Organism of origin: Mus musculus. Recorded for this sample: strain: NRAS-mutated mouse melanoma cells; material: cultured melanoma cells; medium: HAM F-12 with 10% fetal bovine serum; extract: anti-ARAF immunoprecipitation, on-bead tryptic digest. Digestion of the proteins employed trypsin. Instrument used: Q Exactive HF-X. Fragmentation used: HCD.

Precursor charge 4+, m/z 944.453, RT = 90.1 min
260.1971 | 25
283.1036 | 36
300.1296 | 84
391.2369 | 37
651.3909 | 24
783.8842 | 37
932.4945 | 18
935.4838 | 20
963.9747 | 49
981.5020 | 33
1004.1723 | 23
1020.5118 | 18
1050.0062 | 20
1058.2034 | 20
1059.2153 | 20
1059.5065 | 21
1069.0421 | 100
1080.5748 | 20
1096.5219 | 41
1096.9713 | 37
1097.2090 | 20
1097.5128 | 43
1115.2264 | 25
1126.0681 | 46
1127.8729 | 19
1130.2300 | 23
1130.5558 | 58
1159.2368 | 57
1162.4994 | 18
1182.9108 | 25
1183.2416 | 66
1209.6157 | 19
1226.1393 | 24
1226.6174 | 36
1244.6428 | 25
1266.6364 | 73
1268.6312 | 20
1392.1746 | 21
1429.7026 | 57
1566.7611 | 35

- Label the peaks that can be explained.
  y2 +LK 260.1971; y3 +M 391.2369; y5 +FI 651.3909; y8 +TND 981.5020; y9 +V 1080.5748; y10 +E 1209.6157; y11 +G 1266.6364; y12 +Y 1429.7026; y13 +H 1566.7611; y13^2+ 783.8842; y17^2+ 963.9747; y18^2+ +L 1020.5118; y19^2+ +P 1069.0421; y20^2+ +N 1126.0681; y28^3+ 1058.2034; y29^3+ +D 1096.5219; y30^3+ +T 1130.2300; y31^3+ +S 1159.2368; y32^3+ +A 1182.9108; b3 +NNA 300.1296; b3-NH3 283.1036; y30^3+ isotope 1130.5558; y32^3+ isotope 1183.2416

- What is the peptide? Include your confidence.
  #1 NNASTDYDLSDKSINPLGGFVHYGEVTNDFIMLK, very strong, 99%

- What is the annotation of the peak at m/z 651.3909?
  The peak at m/z 651.3909 is y5: the last 5 residues (FIMLK), charge 1+.

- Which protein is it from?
  Large ribosomal subunit protein uL3 (Rpl3, P27659), residues 301 to 334; it is shared, with other genes numbering 1.

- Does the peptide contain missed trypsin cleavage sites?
  1 altogether: after K12.

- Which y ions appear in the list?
  y2, y3, y5, y8, y9, y10, y11, y12, y13, y17, y18, y19, y20, y28, y29, y30, y31 and y32.